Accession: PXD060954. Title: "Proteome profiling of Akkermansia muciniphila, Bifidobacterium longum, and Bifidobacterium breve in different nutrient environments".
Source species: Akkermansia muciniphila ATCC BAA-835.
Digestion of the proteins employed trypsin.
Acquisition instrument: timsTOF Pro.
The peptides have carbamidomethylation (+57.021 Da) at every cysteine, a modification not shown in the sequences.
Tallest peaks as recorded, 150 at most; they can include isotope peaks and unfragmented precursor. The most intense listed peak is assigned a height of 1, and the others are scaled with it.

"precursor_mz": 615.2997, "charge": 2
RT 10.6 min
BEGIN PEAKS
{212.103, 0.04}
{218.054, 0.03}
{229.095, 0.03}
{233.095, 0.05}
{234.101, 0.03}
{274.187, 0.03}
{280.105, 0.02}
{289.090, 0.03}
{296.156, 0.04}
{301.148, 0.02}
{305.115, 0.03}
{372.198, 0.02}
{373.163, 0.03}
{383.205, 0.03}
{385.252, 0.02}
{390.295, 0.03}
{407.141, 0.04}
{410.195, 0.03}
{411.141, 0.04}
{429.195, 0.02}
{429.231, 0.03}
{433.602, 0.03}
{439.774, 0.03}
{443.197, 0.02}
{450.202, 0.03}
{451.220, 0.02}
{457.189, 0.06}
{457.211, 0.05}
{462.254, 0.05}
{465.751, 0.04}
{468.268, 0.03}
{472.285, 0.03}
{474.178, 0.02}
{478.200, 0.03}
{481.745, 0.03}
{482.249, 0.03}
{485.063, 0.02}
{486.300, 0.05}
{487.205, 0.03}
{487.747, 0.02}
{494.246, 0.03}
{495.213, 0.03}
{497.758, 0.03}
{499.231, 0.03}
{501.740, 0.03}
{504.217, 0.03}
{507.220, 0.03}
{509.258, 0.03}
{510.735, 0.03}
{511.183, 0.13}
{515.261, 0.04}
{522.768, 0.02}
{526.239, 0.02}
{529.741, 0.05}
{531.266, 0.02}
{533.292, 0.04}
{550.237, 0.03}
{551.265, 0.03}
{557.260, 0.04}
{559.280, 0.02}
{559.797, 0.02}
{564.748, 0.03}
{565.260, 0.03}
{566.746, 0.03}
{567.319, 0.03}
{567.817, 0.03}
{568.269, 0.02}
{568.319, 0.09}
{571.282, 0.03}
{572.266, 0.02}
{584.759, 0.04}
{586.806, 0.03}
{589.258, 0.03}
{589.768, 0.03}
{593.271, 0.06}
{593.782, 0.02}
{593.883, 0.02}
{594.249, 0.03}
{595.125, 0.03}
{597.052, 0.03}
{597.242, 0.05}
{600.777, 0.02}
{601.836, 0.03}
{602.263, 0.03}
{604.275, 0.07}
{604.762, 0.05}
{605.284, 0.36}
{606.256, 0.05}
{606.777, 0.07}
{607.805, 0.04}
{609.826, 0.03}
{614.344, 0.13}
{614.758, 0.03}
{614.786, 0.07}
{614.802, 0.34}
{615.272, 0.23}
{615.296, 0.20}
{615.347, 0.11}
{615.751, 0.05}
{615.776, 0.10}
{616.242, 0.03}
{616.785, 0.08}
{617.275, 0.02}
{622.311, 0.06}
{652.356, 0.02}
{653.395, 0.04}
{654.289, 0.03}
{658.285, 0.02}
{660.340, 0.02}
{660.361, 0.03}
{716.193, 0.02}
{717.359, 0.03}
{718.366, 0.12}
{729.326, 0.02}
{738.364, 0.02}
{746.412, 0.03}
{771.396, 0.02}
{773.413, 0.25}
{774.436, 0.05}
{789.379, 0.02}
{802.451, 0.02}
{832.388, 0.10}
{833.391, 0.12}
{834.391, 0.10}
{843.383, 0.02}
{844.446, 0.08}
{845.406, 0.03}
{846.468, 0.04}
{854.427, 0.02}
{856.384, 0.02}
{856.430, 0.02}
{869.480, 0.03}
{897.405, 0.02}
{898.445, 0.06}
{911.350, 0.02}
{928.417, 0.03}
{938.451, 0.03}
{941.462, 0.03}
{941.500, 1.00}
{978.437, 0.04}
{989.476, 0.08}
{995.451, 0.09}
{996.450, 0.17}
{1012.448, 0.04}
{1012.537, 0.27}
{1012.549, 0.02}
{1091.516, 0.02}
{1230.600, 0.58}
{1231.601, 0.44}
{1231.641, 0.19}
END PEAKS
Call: GCAPAGTETPLR 90%
Mods: only the fixed ones
Precursor mass error: -1.8 ppm
Share of listed intensity explained: 23%
Bond coverage: 6 of 11
Protein: Efflux transporter, RND family, MFP subunit (Amuc_1939, B2UNN6)
Organism: Akkermansia muciniphila
Marked peaks:
ion	m/z
y9	941.500
y10	1012.537
y7	773.413
precursor^2	615.296
y8	844.446
precursor-NH3^2	606.777
b5	457.189
y9-H2O^2	462.254
y4	486.300
b7-H2O	597.242
b3	289.090
b2	218.054
y3	385.252
int(TETP)	429.195